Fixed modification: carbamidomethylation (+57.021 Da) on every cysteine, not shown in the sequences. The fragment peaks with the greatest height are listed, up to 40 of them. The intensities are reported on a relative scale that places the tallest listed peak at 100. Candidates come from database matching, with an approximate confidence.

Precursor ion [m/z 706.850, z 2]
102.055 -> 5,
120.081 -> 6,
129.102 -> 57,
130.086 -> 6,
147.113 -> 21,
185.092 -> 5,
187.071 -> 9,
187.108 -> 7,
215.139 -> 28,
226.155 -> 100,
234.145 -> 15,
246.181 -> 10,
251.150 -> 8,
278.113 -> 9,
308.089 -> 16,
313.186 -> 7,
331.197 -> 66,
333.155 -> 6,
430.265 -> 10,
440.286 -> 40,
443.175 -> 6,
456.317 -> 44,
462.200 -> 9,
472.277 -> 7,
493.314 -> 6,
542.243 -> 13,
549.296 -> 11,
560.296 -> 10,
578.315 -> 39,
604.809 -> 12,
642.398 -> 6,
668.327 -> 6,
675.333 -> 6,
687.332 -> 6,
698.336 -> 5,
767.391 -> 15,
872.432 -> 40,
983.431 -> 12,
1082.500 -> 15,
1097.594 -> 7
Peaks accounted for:
147.113 y(1) +K
234.145 y(2) +S
331.197 y(3) +P
430.265 y(4) +V
872.432 y(8)
549.296 y(10)^2 +PK
187.071 b(2) +AD
983.431 b(9)
1082.500 b(10) +V
129.102 y(1)-H2O
130.086 y(1)-NH3
313.186 y(3)-H2O
604.809 y(11)-H2O^2
698.336 prec-NH3^2
443.175 int. PSEE
542.243 int. PSEEV
668.327 int. PKPSEE
102.055 imm. E
Interpretation: ADEPKPSEEVPSK
Est. probability: 99%
Elemental formula: C60H97N15O24
Matched intensity: 45%
Cleavages seen: 7 of 12
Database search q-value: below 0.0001
Source protein: A kinase (PRKA) anchor protein 12b (akap12b, A0A0R4IC31)
Residues: 578-590
Organism: Danio rerio
Measured neutral mass: 1411.685 Da

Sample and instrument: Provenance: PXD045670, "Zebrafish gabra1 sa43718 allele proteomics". This sample is of Danio rerio origin. Recorded for this sample: material: whole brain homogenate. Enzymatic digestion was performed using trypsin. Spectra were acquired on Q Exactive.